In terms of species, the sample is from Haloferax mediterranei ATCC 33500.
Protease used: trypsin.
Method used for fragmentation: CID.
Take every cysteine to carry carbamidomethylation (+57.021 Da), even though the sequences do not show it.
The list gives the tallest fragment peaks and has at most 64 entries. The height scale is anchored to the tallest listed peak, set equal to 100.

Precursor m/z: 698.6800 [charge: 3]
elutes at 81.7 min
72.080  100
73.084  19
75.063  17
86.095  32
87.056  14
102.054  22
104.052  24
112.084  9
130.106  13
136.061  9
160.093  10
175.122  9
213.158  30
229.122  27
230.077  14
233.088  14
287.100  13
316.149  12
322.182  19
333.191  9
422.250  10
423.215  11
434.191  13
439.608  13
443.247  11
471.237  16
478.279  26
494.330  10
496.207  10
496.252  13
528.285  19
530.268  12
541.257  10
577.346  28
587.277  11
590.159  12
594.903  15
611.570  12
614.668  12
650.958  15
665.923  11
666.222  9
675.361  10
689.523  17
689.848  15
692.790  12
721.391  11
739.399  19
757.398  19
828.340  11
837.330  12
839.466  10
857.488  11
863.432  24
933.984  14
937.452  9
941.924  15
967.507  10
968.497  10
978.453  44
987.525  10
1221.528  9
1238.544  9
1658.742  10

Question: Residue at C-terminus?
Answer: It is arginine (R).

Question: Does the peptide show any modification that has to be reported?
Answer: No.

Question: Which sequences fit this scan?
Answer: VLETNLSVEMDNGDVGVFR [very high, 99%]

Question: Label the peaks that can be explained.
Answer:
| m/z | ion |
|---|---|
| 72.080 | imm(V) |
| 978.453 | y9 |
| 86.095 | imm(L/I) |
| 213.158 | b2 |
| 577.346 | y5 |
| 478.279 | y4 |
| 863.432 | y8 |
| 104.052 | imm(M) |
| 102.054 | imm(E) |
| 322.182 | y2 |
| 739.399 | b7-H2O |
| 757.398 | b7 |
| 73.084 | imm(V)+i |
| 87.056 | imm(N) |
| 230.077 | internal DN |
| 316.149 | internal SVE |
| 423.215 | y8-H2O^2 |
| 443.247 | b4 |
| 967.507 | b9-H2O |
| 968.497 | b9-NH3 |
| 839.466 | b8-NH3 |
| 1221.528 | y11-NH3 |
| 175.122 | y1 |
| 1238.544 | y11 |

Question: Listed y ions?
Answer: y1, y2, y4, y5, y8, y9 and y11.

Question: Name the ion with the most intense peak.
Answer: The annotation at m/z 72.080 is imm(V), which stands for the immonium ion of valine.

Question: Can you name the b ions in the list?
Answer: b2, b4 and b7.

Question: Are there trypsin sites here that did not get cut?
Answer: Count: 0.